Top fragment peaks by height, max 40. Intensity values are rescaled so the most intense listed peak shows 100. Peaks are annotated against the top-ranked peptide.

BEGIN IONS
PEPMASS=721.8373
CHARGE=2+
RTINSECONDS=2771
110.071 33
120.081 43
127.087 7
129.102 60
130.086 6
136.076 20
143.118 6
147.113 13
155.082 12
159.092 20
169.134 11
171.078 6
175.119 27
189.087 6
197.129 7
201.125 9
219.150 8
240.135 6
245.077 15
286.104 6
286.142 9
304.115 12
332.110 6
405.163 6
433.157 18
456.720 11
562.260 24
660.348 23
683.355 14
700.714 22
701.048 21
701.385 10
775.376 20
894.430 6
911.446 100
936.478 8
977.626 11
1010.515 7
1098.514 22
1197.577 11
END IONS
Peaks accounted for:
- 120.081: immonium F
- 136.076: immonium Y
- 171.078: b2-H2O+
- 175.119: y1+
- 189.087: b2+
- 286.104: b3-H2O+
- 304.115: b3+
- 332.110: internal-SDE
- 405.163: a4+
- 433.157: b4+
- 683.355: y5+
- 911.446: y7+
- 1010.515: y8+
Leading candidate: TSDEVPMPTYFR - 99%
Mods: none; Formula: C64H95N15O21S; Monoisotopic mass: 1441.6548 Da; Error: +3.7 ppm; Share of listed intensity explained: 40%; Bonds covered: 6 of 11

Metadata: The digesting enzyme was trypsin. The peptide ions were fragmented by HCD.